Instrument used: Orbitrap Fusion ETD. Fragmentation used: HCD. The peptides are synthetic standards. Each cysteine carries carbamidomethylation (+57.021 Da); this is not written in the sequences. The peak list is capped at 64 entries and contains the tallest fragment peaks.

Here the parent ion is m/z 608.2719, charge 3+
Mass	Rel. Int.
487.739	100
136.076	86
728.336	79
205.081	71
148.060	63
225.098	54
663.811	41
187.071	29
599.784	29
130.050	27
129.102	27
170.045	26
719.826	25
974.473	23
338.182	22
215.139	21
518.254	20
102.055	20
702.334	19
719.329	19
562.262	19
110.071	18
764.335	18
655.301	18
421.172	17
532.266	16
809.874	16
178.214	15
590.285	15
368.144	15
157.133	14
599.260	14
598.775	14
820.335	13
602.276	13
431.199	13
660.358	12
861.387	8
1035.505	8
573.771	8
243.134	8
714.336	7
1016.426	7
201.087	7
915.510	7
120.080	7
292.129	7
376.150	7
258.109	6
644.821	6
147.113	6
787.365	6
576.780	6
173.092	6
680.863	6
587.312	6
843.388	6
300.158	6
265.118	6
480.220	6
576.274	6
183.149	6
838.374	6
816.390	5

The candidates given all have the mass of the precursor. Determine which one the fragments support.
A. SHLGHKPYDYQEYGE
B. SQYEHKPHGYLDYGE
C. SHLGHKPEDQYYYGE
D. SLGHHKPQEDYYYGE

A

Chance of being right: 99%
Identified fragments: y1 = 148.060; y2 = 205.081; y3 = 368.144; b2 = 225.098; b3 = 338.182; b5 = 532.266; b6 = 660.358; b9 = 1035.505; b9++ = 518.254; b10++ = 599.784; b11++ = 663.811; b12++ = 728.336; b13++ = 809.874; b14++ = 838.374; y1-H2O = 130.050; y2-H2O = 187.071; b11-NH3++ = 655.301; b12-H2O++ = 719.329; b12-NH3++ = 719.826; p-H2O+++ = 602.276; int. QE = 258.109; int. YQ = 292.129; int. PYD = 376.150; int. YQE = 421.172; imm(E) = 102.055; imm(H) = 110.071; imm(Y) = 136.076